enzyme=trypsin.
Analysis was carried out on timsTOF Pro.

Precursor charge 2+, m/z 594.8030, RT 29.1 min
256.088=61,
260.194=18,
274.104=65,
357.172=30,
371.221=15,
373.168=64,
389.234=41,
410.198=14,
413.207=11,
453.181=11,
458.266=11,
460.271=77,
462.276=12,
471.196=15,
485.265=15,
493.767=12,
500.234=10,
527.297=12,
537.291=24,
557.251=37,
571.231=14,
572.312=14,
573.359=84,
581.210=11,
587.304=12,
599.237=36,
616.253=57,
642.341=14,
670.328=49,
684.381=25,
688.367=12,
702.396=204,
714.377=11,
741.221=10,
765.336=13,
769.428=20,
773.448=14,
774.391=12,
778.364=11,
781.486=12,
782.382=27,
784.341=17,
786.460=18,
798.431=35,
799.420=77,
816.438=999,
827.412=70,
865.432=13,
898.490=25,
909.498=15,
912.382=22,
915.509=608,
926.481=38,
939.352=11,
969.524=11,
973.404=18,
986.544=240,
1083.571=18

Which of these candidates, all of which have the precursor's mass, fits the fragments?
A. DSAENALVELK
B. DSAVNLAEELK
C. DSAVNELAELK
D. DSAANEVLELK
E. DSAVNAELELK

Which one? C, DSAVNELAELK.

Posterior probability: 99%
Fragment ions: {"816.44": "y7+", "915.51": "y8+", "986.54": "y9+", "702.40": "y6+", "573.36": "y5+", "799.42": "y7-NH3+", "460.27": "y4+", "274.10": "b3+", "373.17": "b4+", "256.09": "b3-H2O+", "616.25": "b6+", "389.23": "y3+", "798.43": "y7-H2O+", "357.17": "internal NEL", "684.38": "y6-H2O+", "898.49": "y8-NH3+", "537.29": "y10++", "912.38": "b9-NH3+", "260.19": "y2+", "485.27": "y9-NH3++", "371.22": "y3-H2O+", "969.52": "y9-NH3+"}